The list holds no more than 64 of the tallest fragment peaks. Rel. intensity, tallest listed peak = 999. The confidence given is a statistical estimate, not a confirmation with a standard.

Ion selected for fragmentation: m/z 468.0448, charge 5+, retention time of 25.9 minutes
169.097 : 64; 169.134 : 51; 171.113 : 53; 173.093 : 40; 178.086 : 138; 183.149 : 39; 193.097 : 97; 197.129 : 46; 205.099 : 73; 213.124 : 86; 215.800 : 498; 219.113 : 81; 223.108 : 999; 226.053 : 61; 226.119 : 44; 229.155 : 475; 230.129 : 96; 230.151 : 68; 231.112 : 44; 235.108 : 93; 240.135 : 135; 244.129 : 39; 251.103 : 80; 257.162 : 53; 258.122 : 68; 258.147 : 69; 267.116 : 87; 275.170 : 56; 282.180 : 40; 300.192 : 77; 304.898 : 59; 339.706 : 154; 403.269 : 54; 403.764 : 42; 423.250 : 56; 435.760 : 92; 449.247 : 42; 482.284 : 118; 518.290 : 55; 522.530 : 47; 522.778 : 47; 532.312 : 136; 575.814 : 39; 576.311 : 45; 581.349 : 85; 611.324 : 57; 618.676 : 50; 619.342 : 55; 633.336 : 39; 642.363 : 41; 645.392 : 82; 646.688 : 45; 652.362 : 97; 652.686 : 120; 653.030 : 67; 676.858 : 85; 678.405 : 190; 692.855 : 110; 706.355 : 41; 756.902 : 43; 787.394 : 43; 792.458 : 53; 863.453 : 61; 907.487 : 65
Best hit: SYMTKNVKYADKDFLEKQK - 0.99
Modifications: none
Calculated monoisotopic mass: 2335.1882 Da
Matched intensity: 47%
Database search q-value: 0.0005
Protein match: Uncharacterized protein (HERILL_LOCUS7955, A0A7R8UQI8)
Species: Hermetia illucens
Measured neutral mass: 2335.188 Da
Ion assignments: 215.800: y5+++, 223.108: a2+, 230.151: int. TK, 235.108: int. YA, 244.129: int. DK, 251.103: b2+, 257.162: y2-H2O+, 258.147: y2-NH3+, 275.170: y2+, 403.269: y3+, 518.290: y8++, 532.312: y4+, 575.814: y9++, 576.311: y9++ 13C, 611.324: y10++, 618.676: y15+++, 645.392: y5+, 652.362: y16+++, 692.855: y11++, 706.355: b12-H2O++, 756.902: y12++, 792.458: y6+, 863.453: y14++, 907.487: y7+

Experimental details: Derived from Hermetia illucens. The experiment did not involve protease digestion of the sample. The spectra come from Q Exactive HF-X, and fragmentation was by HCD.